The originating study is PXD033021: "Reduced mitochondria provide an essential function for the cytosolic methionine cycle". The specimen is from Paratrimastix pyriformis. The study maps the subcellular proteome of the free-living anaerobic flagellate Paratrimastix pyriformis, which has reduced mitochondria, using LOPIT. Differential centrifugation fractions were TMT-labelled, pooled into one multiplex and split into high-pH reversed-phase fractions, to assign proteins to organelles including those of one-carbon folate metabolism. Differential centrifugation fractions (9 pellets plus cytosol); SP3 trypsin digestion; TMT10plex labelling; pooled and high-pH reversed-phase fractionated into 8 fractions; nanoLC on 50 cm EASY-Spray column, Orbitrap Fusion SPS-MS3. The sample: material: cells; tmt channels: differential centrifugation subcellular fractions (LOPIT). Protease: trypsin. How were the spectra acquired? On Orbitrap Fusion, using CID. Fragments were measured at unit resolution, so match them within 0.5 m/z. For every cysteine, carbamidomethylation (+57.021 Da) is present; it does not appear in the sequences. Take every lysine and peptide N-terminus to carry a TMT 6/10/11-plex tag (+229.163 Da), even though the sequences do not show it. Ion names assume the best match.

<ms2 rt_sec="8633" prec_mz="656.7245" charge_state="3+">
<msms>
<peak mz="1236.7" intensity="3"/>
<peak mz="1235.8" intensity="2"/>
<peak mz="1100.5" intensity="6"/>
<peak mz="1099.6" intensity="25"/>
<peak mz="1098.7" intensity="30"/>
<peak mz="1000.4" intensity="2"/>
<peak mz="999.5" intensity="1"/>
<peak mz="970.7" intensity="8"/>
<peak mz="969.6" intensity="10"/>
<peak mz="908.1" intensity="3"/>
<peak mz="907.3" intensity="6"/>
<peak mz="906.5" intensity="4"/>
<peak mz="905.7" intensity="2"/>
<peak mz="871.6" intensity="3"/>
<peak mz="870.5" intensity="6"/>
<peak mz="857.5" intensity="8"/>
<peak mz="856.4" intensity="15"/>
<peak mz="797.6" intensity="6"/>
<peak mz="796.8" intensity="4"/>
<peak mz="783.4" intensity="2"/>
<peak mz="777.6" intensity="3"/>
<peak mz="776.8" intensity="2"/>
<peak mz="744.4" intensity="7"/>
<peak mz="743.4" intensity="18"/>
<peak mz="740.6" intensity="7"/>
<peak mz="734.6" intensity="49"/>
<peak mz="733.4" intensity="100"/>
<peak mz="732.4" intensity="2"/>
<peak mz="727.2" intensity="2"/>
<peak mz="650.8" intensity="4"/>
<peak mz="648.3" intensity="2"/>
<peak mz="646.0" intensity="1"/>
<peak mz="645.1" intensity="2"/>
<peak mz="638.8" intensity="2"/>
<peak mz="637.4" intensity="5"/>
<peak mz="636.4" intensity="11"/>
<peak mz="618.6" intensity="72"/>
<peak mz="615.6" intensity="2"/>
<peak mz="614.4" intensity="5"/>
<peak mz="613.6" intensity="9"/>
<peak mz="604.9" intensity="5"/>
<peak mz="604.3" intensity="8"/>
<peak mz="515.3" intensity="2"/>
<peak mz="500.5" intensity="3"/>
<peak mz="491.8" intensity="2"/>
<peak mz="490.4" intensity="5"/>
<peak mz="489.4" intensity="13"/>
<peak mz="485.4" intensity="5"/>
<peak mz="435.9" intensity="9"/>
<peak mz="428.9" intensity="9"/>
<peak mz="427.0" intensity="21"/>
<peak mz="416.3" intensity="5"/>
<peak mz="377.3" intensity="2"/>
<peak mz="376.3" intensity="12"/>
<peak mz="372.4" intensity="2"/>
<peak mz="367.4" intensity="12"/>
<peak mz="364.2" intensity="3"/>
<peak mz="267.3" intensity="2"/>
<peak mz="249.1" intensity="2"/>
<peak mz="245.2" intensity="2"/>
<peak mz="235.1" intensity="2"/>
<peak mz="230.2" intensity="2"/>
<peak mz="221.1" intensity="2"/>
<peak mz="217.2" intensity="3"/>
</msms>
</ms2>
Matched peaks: 367.4 (y4^2+); 376.3 (y1); 377.3 (y1 isotope); 416.3 (b2); 428.9 (b6^2+); 435.9 (y5^2+); 489.4 (y2); 490.4 (y2 isotope); 500.5 (y6^2+); 515.3 (b3); 604.3 (y8-H2O^2+); 613.6 (y8^2+); 618.6 (b9^2+); 636.4 (y3); 637.4 (y3 isotope); 650.8 (p-H2O^3+); 733.4 (y4); 734.6 (y4 isotope); 740.6 (b11^2+); 743.4 (b5); 744.4 (b5 isotope); 776.8 (y11^2+); 796.8 (b12^2+); 856.4 (b6); 857.5 (b6 isotope); 870.5 (y5); 871.6 (y5 isotope); 969.6 (b7); 970.7 (b7 isotope); 999.5 (y6); 1098.7 (b8); 1099.6 (b8 isotope); 1235.8 (b9)
Sequence: ADVVELLEHPFIK (prob. 99%)
Elemental formula: C87[13C]8H152N18[15N]2O24
Calculated monoisotopic mass: 1967.1497 Da
Precursor mass error: +1.0 ppm
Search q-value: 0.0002
Protein match: Serine/threonine-protein kinase 4 (PAPYR_4409, A0ABQ8UKB5)
Protein positions: 260-272
Taxon: Paratrimastix pyriformis
Measured neutral mass: 1967.152 Da
Order not fixed by the main ion series: A1-D2, V4-E5